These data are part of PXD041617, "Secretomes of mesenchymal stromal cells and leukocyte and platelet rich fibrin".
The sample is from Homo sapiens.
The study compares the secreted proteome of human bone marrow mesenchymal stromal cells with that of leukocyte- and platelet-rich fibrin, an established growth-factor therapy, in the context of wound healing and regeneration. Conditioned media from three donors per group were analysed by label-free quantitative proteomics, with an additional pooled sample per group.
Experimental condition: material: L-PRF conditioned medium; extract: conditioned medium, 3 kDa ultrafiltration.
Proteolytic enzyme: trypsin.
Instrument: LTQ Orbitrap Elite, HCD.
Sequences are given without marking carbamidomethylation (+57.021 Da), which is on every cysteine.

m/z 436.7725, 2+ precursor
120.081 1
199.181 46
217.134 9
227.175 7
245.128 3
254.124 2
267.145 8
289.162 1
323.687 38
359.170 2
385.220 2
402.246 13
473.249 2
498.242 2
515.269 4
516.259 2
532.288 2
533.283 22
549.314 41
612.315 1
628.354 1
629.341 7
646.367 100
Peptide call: IIPFNRL, probability 0.95
Chemical formula: C42H69N11O9 | Monoisotopic mass: 871.5280 Da | Bond coverage: 3 of 6 | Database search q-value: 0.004 | Protein match: Fibrinogen gamma chain (FGG, P02679) | Species: Homo sapiens | Neutral mass: 871.530 Da | Cleavage: one end was not made by the enzyme
Matched peaks:
ion	m/z
y3	402.246
y4	549.314
y5	646.367
y5++	323.687
b2	227.175
y3-NH3	385.220
y4-NH3	532.288
y5-NH3	629.341
a2	199.181
int PF-CO	217.134
int PF	245.128
int PFN	359.170
int PFNR	515.269
immonium F	120.081